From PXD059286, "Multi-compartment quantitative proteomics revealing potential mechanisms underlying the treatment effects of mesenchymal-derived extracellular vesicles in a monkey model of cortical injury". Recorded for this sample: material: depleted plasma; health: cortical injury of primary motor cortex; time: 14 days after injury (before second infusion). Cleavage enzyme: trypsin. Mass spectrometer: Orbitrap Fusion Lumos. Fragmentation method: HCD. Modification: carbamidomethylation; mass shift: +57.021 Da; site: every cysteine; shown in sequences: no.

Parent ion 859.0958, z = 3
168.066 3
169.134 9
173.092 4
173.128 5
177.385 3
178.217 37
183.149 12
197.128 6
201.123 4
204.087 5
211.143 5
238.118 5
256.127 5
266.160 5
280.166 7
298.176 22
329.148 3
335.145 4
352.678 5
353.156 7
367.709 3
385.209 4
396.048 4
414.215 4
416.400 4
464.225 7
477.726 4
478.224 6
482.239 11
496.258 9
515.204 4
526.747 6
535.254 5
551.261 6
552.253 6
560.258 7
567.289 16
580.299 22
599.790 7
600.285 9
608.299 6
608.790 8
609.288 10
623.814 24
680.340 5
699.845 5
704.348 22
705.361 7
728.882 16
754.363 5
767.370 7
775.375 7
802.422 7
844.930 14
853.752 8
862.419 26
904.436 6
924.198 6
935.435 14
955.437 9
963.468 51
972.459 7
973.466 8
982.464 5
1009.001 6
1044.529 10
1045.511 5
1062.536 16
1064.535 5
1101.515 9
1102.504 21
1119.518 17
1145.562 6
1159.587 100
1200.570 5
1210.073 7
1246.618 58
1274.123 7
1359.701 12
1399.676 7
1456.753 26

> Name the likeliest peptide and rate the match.
QSHKYQAEFPISPVTSAHAGTYR
Est. probability: 99%
Next best: n/a

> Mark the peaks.
169.13 [int. PV-CO]; 173.13 [int. IS-CO]; 183.15 [int. PI-CO]; 197.13 [int. PV]; 201.12 [int. IS]; 211.14 [int. PI]; 266.16 [int. HK]; 280.17 [int. PIS-H2O]; 298.18 [int. PIS]; 329.15 [int. QAE]; 335.15 [b3-H2O]; 352.68 [y6²⁺]; 353.16 [b3]; 385.21 [int. SPVT]; 464.23 [b4-NH3]; 477.73 [b8-H2O²⁺]; 478.22 [b8-NH3²⁺]; 482.24 [y9²⁺]; 496.26 [y4]; 551.26 [b9-H2O²⁺]; 560.26 [b9²⁺]; 567.29 [y5]; 580.30 [y11²⁺]; 599.79 [b10-H2O²⁺]; 600.29 [b10-NH3²⁺]; 608.79 [b10²⁺]; 609.29 [b10²⁺ 13C]; 623.81 [y12²⁺]; 699.85 [b12-H2O²⁺]; 704.35 [y6]; 728.88 [y14²⁺]; 754.36 [b6-H2O]; 775.38 [y7]; 802.42 [y15²⁺]; 862.42 [y8]; 955.44 [b8-NH3]; 963.47 [y9]; 972.46 [b8]; 973.47 [b8 13C]; 1044.53 [y10-H2O]; 1045.51 [y10-NH3]; 1062.54 [y10]; 1101.52 [b9-H2O]; 1102.50 [b9-NH3]; 1119.52 [b9]; 1159.59 [y11]; 1246.62 [y12]; 1359.70 [y13]; 1399.68 [b12-NH3]; 1456.75 [y14]

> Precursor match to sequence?
The error is +1.6 ppm relative to the theoretical m/z of 859.0945.

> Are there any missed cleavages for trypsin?
1, namely after K4.